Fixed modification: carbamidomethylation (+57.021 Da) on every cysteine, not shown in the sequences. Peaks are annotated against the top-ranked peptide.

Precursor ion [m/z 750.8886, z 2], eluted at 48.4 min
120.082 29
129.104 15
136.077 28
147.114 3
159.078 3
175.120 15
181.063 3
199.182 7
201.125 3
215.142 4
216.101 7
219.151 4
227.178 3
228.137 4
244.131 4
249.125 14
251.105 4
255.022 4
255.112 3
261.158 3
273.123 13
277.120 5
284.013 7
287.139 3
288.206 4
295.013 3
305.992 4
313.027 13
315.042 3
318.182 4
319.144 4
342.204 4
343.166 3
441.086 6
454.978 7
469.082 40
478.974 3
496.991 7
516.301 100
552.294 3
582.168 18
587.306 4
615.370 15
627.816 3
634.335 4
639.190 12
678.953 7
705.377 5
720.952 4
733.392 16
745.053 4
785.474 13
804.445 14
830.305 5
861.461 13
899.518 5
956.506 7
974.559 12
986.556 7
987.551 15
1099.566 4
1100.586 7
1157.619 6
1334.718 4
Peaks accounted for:
y1 175.120
internal GTN-H2O 255.112
internal GTN 273.123
y2 288.206
y4 516.301
y5 615.370
y12-NH3 2+ 627.816
y7 785.474
y8 899.518
y9 986.556
y10 1100.586
y11 1157.619
Potential peptides:
- AGTNGNSNGLVPMLR - 0.99
Chemical formula: C61H105N21O21S
Monoisotopic mass: 1499.7515 Da
Matched intensity: 32%
Bond coverage: 9 of 14
Taxon: Homo sapiens
Neutral mass: 1499.763 Da
Order taken from the database: A1-N4, G9-L10, P12-M13

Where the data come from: Species sampled: Homo sapiens. The technique used to fragment the peptides was HCD.